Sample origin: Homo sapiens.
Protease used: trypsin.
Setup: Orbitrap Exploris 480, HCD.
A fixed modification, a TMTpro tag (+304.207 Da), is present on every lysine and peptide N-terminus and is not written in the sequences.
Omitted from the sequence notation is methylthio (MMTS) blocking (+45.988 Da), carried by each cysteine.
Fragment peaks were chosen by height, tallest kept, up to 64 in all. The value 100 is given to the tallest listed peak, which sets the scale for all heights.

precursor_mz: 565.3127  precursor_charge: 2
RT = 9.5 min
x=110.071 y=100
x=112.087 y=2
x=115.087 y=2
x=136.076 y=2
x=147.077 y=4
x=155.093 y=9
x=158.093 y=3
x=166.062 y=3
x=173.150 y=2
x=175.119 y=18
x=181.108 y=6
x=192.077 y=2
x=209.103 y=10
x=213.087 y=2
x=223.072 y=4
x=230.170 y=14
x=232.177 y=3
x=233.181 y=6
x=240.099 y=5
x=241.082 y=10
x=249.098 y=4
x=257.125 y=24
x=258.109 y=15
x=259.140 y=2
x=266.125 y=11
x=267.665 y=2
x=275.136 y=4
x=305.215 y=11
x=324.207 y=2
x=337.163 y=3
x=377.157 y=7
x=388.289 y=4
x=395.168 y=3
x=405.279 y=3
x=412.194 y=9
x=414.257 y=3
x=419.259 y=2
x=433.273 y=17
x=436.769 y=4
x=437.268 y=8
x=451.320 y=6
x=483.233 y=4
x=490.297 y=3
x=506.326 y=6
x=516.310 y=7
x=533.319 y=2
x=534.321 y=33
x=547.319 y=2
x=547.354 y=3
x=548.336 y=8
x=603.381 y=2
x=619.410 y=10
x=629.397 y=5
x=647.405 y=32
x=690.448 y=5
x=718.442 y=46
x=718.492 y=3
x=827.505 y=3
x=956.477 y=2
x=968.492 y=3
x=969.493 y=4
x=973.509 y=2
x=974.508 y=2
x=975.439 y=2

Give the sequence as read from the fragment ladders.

The precursor's neutral mass is 1128.611 Da, given m/z 565.3127 and charge 2+.

y series, reading in from the C-terminus, initial value water plus a proton (19.018):
y1 147.077: +128.059 = Q
y2 275.136: +128.059 = Q
y3 412.194: +137.058 = H
y4 483.233: +71.039 = A
From the final y ion to the full peptide (MH+): 646.39 = perhaps R + W, after taking off the terminal +304.21 (order unknown)

From the N-terminus, the b series, with one proton (1.007) as its origin:
b1 433.273: +432.266 = Q with the terminal +304.21
b2 534.321: +101.048 = T
b3 647.405: +113.084 = L/I
b4 718.442: +71.037 = A
Beyond the last b ion, up to the whole peptide (MH+, less water): 393.17 = an open gap

The peptide that matches is QTIAHQQ, with a calculated mass of 1128.621 Da. The steps do not tell L from I, so the letters chosen there are not shown by the ladders.

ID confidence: almost certain, 99%
What each peak is: 110.071 imm(H), 147.077 y1, 181.108 AH-CO internal, 209.103 AH internal, 257.125 y2-H2O, 258.109 y2-NH3, 266.125 HQ internal, 275.136 y2, 305.215 intact tag, 337.163 AHQ internal, 395.168 y3-NH3, 405.279 a1, 412.194 y3, 433.273 b1, 483.233 y4, 506.326 a2, 516.310 b2-H2O, 534.321 b2, 619.410 a3, 629.397 b3-H2O, 647.405 b3, 690.448 a4, 718.442 b4